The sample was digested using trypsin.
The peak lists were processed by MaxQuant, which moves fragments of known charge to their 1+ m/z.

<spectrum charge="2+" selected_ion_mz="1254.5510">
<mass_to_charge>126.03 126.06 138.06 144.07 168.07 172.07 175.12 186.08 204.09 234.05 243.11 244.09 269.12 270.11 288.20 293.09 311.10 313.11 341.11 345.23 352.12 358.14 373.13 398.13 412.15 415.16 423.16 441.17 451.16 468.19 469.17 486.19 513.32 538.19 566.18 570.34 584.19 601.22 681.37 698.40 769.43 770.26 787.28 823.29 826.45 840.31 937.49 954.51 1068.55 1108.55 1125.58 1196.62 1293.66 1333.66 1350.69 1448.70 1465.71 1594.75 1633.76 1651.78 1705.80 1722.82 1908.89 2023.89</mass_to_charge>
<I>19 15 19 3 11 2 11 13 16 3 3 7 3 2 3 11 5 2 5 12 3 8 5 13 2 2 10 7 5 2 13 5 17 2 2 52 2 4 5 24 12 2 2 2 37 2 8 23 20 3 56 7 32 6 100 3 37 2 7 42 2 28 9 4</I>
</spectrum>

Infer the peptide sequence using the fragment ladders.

Taking the precursor at m/z 1254.5510 with its charge of 2+, we get a neutral mass of 2507.087 Da.

The y series is read from the C-terminus and starts from water plus a proton (19.018):
y1 175.12: +156.10 = R
y2 288.20: +113.08 = L/I
y3 345.23: +57.03 = G
y5 513.32: +168.09 = a gap that could be A + P
y6 570.34: +57.02 = G
y7 698.40: +128.06 = Q
y8 769.43: +71.03 = A
y9 826.45: +57.02 = G
y10 954.51: +128.06 = Q
y11 1068.55: +114.04 = N
y12 1125.58: +57.03 = G
y13 1196.62: +71.04 = A
y14 1293.66: +97.04 = P
y15 1350.69: +57.03 = G
y16 1465.71: +115.02 = D
y17 1594.75: +129.04 = E
y18 1651.78: +57.03 = G
y19 1722.82: +71.04 = A
y? 1908.89: +186.07 = a gap that could be W, or A + D, or E + G
Last y ion to whole peptide (MH+): 599.20 = unidentified residues

Reading the b ions from the N-terminus, with a proton (1.007) as the start:
b2 172.07: +171.06 = a gap that could be G + N
b3 243.11: +71.04 = A

The complement of y 1908.89 lies 357.10 from b 243.11: unidentified residues

Partial sequence: {171.06}A{357.10}{186.07}AGEDGPAGNQGAQG{168.09}GLR. L stands for leucine or isoleucine, which have the same mass.

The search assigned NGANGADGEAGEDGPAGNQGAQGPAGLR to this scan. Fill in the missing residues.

The gap of 171.06 is NG, calculated 171.064.
The gap of 357.10 is NGAD, calculated 357.128.
The gap of 186.07 is GE, calculated 186.064.
The gap of 168.09 is PA, calculated 168.090.
Calculated mass 2507.102 Da; observed 2507.087 Da.

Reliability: strong, 90%
Peak identities:
b2	172.07
y1	175.12
b3	243.11
int. GAD	244.09
int. DGP	270.11
y2	288.20
y3	345.23
int. NGAD	358.14
int. ADGE	373.13
b6-NH3	468.19
y5	513.32
y6	570.34
y7-NH3	681.37
y7	698.40
y8	769.43
y9	826.45
b10-NH3	840.31
y10-NH3	937.49
y10	954.51
y11	1068.55
y12-NH3	1108.55
y12	1125.58
y13	1196.62
y14	1293.66
y15-NH3	1333.66
y15	1350.69
y16-NH3	1448.70
y16	1465.71
y17	1594.75
y18-H2O	1633.76
y18	1651.78
y19-NH3	1705.80
y19	1722.82
y21	1908.89
y22	2023.89